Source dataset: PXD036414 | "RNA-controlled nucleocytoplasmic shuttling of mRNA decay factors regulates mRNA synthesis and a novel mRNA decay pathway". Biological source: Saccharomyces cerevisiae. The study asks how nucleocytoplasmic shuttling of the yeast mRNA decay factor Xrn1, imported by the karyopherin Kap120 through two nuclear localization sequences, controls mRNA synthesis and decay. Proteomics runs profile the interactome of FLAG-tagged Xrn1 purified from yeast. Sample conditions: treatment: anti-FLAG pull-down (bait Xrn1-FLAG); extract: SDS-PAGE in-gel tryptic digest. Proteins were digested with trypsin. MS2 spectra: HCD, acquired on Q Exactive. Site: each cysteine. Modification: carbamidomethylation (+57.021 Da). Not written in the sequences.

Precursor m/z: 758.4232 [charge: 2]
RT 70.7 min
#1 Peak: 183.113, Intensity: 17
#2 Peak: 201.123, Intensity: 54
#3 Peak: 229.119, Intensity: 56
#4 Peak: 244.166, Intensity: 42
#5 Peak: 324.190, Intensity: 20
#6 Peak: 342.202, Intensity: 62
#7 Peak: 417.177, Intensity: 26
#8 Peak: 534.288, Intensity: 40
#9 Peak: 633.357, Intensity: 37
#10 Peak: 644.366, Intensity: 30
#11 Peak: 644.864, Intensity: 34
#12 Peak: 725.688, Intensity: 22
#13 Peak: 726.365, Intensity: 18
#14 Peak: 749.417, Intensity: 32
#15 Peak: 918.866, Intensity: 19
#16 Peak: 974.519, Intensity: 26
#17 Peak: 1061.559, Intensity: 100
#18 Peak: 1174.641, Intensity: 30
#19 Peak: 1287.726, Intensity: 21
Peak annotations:
534.288 y5
633.357 y6
974.519 y9
1061.559 y10
1174.641 y11
1287.726 y12
644.366 y12++
229.119 b2
342.202 b3
324.190 b3-H2O
201.123 a2
749.417 precursor-H2O++
644.864 y12++ M+1
Best hit: EVLLSNQVVGDSKK
P(correct): 0.90
PTMs: none | Chemical formula: C65H114N18O23 | Calculated mass: 1514.8304 Da | Mass error: +0.9 ppm | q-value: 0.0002 | Source protein: Sister chromatid cohesion protein PDS5 (PDS5, Q04264) | Species: Saccharomyces cerevisiae | Measured neutral mass: 1514.832 Da